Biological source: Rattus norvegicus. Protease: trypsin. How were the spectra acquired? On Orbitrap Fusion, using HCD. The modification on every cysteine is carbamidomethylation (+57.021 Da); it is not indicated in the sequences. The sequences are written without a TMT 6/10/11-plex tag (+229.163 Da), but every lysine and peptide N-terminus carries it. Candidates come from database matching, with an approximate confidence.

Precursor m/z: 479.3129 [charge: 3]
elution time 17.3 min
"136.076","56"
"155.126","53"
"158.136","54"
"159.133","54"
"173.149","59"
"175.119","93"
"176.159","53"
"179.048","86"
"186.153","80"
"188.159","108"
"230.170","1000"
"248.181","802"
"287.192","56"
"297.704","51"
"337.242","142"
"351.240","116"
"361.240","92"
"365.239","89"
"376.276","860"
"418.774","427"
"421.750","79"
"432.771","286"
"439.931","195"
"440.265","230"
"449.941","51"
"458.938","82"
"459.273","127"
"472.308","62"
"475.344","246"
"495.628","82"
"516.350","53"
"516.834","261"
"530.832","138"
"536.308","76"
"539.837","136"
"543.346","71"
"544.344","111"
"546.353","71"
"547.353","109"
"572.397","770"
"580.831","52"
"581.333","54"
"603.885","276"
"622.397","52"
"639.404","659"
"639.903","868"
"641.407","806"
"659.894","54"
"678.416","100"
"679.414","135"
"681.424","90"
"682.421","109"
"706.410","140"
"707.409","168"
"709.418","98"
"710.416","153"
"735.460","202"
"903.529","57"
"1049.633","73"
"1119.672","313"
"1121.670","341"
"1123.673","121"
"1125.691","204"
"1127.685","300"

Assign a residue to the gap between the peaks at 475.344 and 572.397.
Measured gap 97.053 versus residue mass 97.053: a match to proline (P).

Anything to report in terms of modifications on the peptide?
No reportable modification.

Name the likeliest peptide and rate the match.
GGKYPVK
Match confidence: confident
Not ruled out: -

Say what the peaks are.
mz,ion
136.076,imm. Y
230.170,whole tag
287.192,b1+
351.240,b3++
376.276,y1+
432.771,b4++
475.344,y2+
530.832,b6++
572.397,y3+
735.460,y4+